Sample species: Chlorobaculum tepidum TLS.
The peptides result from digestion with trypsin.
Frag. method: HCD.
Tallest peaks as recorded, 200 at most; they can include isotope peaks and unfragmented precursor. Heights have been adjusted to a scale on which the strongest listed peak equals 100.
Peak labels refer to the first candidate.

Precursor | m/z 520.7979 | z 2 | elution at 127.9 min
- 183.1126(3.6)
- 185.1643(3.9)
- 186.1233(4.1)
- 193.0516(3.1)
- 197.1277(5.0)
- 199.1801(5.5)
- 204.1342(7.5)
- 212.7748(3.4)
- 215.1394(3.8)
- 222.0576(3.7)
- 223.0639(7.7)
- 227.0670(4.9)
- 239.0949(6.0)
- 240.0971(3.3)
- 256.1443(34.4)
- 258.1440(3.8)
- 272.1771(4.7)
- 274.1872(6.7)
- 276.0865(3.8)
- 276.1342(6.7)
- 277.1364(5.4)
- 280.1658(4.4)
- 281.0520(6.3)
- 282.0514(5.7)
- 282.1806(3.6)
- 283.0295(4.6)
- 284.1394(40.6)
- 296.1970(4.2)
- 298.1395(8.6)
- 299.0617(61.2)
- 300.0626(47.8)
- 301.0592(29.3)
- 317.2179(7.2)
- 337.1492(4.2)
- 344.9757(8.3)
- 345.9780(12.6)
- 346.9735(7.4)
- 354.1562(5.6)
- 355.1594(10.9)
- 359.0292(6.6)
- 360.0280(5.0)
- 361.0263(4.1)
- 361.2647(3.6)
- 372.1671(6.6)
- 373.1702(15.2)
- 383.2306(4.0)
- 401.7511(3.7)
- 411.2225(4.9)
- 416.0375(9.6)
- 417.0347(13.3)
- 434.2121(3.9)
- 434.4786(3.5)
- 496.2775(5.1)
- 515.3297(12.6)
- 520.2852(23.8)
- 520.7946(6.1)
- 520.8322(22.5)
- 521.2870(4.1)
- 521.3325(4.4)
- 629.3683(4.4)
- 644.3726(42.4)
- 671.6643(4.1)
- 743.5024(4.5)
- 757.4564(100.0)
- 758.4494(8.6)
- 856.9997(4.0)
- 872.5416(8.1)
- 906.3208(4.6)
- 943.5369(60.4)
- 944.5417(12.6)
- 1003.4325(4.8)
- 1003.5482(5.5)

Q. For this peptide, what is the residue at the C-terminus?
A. Arginine, written R.

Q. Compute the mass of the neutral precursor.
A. Applying (m/z − 1.00728) × 2 yields 1039.581 Da.

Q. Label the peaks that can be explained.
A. [(274.1872, "y2"), (515.3297, "y4"), (644.3726, "y5"), (757.4564, "y6"), (943.5369, "y7"), (284.1394, "b2"), (256.1443, "a2"), (520.7946, "p(2+)"), (944.5417, "y7 13C")]

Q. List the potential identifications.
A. PWIEQLVR (98%)

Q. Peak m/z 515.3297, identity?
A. m/z 515.3297, ion y4, the last 4 residues (QLVR), charge 1+.